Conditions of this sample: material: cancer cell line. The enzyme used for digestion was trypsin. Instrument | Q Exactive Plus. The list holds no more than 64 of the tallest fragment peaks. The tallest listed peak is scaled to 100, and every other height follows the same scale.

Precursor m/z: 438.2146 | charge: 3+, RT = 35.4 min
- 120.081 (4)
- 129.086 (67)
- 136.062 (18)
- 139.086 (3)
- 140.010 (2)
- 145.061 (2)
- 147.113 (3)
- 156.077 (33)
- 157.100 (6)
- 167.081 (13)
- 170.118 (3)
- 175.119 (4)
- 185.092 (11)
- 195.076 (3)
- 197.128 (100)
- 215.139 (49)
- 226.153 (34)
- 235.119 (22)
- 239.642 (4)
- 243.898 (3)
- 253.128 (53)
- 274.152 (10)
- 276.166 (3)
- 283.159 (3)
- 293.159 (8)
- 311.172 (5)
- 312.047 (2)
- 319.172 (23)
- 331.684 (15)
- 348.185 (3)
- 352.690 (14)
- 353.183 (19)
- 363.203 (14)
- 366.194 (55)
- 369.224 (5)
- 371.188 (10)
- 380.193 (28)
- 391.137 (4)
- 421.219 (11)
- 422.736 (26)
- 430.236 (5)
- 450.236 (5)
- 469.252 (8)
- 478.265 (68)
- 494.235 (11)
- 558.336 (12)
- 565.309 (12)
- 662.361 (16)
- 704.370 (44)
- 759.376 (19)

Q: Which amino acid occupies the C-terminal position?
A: Histidine [H].

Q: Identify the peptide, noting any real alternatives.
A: {"EIQIS(ph)PSPKPH": "high"}

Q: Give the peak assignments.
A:
366.194	y7-H3PO4(2+)
253.128	y2
215.139	a2
156.077	y1
422.736	y8-H3PO4(2+)
235.119	y2-H2O
353.183	b3-H2O
662.361	y6
331.684	y6(2+)
565.309	y5
274.152	y5-H2O(2+)
371.188	b3
239.642	y4(2+)
283.159	y5(2+)

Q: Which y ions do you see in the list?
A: y1, y2, y4, y5 and y6.

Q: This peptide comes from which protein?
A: F-BAR and double SH3 domains protein 2 (FCHSD2, O94868), residues 640 to 650.